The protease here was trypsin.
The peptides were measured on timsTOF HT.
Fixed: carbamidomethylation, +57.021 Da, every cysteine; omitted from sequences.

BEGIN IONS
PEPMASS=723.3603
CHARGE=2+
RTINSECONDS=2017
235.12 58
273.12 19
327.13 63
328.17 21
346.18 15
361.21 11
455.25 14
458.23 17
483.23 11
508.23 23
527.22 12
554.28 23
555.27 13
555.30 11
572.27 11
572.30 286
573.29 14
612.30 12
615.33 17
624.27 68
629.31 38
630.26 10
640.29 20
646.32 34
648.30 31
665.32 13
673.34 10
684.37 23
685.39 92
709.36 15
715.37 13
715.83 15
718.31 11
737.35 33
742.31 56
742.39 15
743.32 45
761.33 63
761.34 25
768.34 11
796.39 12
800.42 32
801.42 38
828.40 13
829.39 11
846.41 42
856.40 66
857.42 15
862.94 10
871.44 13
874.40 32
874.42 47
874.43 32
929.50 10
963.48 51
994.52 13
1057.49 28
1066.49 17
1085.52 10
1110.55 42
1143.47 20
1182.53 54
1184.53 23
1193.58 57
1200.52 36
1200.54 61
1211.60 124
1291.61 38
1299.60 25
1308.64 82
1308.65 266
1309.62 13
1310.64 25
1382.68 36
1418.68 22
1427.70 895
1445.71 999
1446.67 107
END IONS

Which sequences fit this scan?
HPTFYDIPNDVK
Confidence in the match: near certain

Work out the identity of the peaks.
b2 = 235.12, int. PTF-H2O = 328.17, int. PTF = 346.18, y3 = 361.21, y4-NH3 = 458.23, b4 = 483.23, y5-NH3 = 555.27, y5 = 572.30, int. PTFYD = 624.27, y11-NH3²⁺ = 646.32, y6 = 685.39, int. PTFYDI = 737.35, b6-H2O = 743.32, b6 = 761.33, y7 = 800.42, a7 = 846.41, b7-H2O = 856.40, b7 = 874.42, y8 = 963.48, b9 = 1085.52, y9 = 1110.55, b10-H2O = 1182.53, y10-H2O = 1193.58, b10 = 1200.52, y10 = 1211.60, y11-NH3 = 1291.61, b11 = 1299.60, y11 = 1308.65, precursor = 1445.71

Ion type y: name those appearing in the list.
y3, y5, y6, y7, y8, y9, y10 and y11.

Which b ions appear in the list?
b2, b4, b6, b7, b9, b10 and b11.

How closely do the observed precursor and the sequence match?
The calculated m/z comes out at 723.3566, for an error of +5.1 ppm.

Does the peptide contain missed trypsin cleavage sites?
No, none.